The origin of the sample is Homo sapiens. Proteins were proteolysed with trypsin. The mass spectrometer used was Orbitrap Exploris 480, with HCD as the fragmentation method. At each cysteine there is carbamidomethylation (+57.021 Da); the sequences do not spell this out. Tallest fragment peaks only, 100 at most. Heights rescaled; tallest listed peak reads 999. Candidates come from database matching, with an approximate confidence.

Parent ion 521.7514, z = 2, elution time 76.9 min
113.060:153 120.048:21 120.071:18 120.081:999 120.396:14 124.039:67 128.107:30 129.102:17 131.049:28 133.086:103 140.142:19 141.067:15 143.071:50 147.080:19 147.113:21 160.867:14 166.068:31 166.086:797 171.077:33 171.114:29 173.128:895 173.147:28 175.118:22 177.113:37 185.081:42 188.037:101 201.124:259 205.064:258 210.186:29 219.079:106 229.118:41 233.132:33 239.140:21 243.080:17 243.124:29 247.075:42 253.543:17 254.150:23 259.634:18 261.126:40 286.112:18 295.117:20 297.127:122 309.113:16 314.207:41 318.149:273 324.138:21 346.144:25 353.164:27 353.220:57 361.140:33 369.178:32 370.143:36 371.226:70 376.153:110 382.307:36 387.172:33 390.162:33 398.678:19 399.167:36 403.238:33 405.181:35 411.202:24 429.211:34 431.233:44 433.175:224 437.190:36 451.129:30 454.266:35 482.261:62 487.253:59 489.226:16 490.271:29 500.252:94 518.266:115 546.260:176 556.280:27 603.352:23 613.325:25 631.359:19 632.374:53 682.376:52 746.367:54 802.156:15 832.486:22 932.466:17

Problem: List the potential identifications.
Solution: SIIGM[+15.9949]IDMF
Chance of being right: 0.99

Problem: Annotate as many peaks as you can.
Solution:
- 166.086: y1
- 297.127: y2
- 201.124: b2
- 314.207: b3
- 371.226: b4
- 518.266: b5
- 631.359: b6
- 746.367: b7
- 353.220: b4-H2O
- 454.266: b5-CH4SO
- 500.252: b5-H2O
- 682.376: b7-CH4SO
- 173.128: a2
- 490.271: a5
- 603.352: a6
- 171.114: IG internal
- 205.064: GM[+15.9949] internal
- 219.079: DM-CO internal
- 229.118: ID internal
- 233.132: M[+15.9949]I-CO internal
- 247.075: DM internal
- 261.126: M[+15.9949]I internal
- 318.149: IGM[+15.9949] internal
- 376.153: M[+15.9949]ID internal
- 431.233: IIGM[+15.9949] internal
- 433.175: GM[+15.9949]ID internal
- 120.081: F immonium

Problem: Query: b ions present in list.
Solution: b2, b3, b4, b5, b6 and b7.

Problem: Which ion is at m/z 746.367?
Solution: That peak, m/z 746.367, is b7: the first 7 residues (SIIGMID), charge 1+.

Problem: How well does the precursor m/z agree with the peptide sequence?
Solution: Calc. m/z 521.7510, error +0.7 ppm.

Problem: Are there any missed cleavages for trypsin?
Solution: Missed sites: 0.